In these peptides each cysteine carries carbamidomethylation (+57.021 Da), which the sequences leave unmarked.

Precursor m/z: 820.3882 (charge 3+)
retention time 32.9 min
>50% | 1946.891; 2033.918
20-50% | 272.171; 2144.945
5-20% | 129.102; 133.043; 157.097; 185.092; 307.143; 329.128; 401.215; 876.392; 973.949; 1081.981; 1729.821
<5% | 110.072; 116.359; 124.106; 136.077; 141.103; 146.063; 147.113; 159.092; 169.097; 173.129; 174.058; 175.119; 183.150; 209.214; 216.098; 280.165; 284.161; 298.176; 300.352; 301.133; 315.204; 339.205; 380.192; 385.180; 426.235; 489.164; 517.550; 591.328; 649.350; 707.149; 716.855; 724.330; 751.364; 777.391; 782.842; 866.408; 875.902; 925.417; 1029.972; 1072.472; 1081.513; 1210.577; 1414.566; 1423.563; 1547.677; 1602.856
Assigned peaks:
a2	157.097
y1	175.119
b2	185.092
internal QS	216.098
y2	272.171
b3-H2O	280.165
internal SPV	284.161
b3	298.176
internal PIQ	339.205
y6++	380.192
y3	401.215
b4	426.235
y13++	782.842
y15++	875.902
y16++	925.417
y17++	973.949
b19++	1029.972
y17	1946.891
y18	2033.918
y19-NH3	2144.945
Peptide: SPIQSPVSVTSETEEESRDEPR
Assignment confidence: confident
Modified residues: none | Elemental formula: C100H163N29O43 | Bonds covered: 11 of 21 | Protein match: Uncharacterized protein LOC409713 isoform X1 (LOC409713, A0A7M7M1B6) | Taxon: Apis mellifera | Residues the ladder does not order: S1-P2, S8-V9, T10-E16, S17-D19

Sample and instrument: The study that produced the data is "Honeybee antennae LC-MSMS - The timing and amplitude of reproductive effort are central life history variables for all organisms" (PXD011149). The sample was sourced from Apis mellifera. Peptides were generated by digestion with trypsin. Instrument used: Q Exactive.